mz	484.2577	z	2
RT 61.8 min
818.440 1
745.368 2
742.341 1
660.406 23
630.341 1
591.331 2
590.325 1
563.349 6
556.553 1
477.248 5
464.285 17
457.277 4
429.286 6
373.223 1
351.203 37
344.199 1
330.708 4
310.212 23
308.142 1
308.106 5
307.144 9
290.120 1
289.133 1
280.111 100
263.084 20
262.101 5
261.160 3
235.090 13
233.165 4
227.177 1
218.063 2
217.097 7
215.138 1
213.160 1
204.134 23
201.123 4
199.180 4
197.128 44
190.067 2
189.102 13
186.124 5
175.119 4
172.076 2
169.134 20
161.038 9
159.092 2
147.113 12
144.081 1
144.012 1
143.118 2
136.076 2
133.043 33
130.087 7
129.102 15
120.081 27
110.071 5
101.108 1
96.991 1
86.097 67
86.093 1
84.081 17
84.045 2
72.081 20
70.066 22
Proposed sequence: C(+57.02)FPVIFGK
P(correct): 0.99
Could also be: none close
Modified residues: carbamidomethylation on C1
Calculated monoisotopic mass: 966.4997 Da
Explained intensity: 79%
Cleavages seen: 6 of 7
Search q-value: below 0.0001
Source protein: Melanoma-associated antigen 4 (MAGEA4, P43358)
Residues: 147-154
Taxon: Homo sapiens
Neutral mass: 966.501 Da
Peaks accounted for: [(70.066, "imm P"), (72.081, "imm V"), (84.081, "imm K-NH3"), (86.097, "imm L/I"), (101.108, "imm K"), (120.081, "imm F"), (129.102, "y1-H2O"), (130.087, "y1-NH3"), (133.043, "a1"), (147.113, "y1"), (169.134, "internal-PV-CO"), (186.124, "y2-H2O"), (197.128, "internal-PV"), (204.134, "y2"), (213.160, "internal-VI"), (233.165, "internal-IF-CO"), (261.160, "internal-IF"), (280.111, "a2"), (308.106, "b2"), (310.212, "internal-PVI"), (330.708, "y6(2+)"), (344.199, "internal-FPV"), (351.203, "y3"), (457.277, "internal-FPVI"), (464.285, "y4"), (563.349, "y5"), (660.406, "y6")]
Looks chimeric with: SKDSLVDIIGIC(+57.02)K, 3+, precursor 483.27. Ions: y2 307.144, y4 477.248, b6 630.341, b7 745.368, y7 818.440

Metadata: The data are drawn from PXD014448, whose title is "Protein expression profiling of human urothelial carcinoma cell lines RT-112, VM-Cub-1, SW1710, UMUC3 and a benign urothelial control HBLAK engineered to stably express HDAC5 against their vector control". The biological material was derived from Homo sapiens. Cells lysed in urea/thiourea/CHAPS buffer, proteins stacked in acrylamide gel, in-gel trypsin digestion; label-free LC-MS on Ultimate 3000 RSLC with 2 h gradient and Q Exactive Plus, data-dependent top10; MaxQuant LFQ. Recorded for this sample: strain: UM-UC-3; material: cultured cells; genotype: empty vector control; health: urothelial carcinoma; medium: DMEM GlutaMAX with 10% fetal calf serum. Enzyme: trypsin. Fragment ions were generated by HCD.